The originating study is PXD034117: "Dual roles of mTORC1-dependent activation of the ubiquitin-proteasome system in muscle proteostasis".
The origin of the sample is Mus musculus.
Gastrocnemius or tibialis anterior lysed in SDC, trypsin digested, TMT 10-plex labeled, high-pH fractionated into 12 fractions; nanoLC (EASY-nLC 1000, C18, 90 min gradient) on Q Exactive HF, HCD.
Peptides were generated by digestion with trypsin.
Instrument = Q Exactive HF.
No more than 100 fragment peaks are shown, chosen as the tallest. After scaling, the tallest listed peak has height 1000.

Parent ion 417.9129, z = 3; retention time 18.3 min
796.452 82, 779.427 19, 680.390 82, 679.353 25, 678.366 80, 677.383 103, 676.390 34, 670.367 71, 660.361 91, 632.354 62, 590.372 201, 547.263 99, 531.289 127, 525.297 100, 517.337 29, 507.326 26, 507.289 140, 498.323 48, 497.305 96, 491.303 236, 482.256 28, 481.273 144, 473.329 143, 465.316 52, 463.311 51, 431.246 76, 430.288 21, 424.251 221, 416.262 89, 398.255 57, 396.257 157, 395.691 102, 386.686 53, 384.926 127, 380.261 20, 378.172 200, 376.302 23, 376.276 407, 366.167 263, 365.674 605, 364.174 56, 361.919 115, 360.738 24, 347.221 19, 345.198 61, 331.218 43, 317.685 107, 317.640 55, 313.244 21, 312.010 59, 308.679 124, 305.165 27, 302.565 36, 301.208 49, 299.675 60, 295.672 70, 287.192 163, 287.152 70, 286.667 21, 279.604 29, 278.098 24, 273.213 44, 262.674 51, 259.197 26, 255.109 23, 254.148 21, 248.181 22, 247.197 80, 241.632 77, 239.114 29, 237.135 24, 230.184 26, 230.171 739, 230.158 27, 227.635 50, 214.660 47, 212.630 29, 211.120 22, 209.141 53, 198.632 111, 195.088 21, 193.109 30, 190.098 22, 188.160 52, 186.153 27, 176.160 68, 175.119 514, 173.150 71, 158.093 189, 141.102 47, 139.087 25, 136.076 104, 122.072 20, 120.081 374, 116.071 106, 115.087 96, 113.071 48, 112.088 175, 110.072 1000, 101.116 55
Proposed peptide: [TMT6plex]-GHTHVDK[TMT6plex]
Assignment confidence: secure
Modified residues: a TMT 6/10/11-plex tag on the N-terminus and a TMT 6/10/11-plex tag on K7
Elemental formula: C49[13C]8H92N14[15N]2O15
Monoisotopic mass: 1250.7137 Da
Precursor mass error: +2.5 ppm
Matched intensity: 34%
Backbone bonds with an ion: 6 of 6
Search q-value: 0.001
Neutral mass: 1250.717 Da
Stretches of unproven order: none
Matched peaks: immonium H 110.072, b2++ 212.630, tag ion 230.171, b3-H2O++ 254.148, a1 259.197, b1 287.192, y1 376.276, a2 396.257, b2 424.251, y2 491.303, a3 497.305, b3-H2O 507.289, b3 525.297, y3 590.372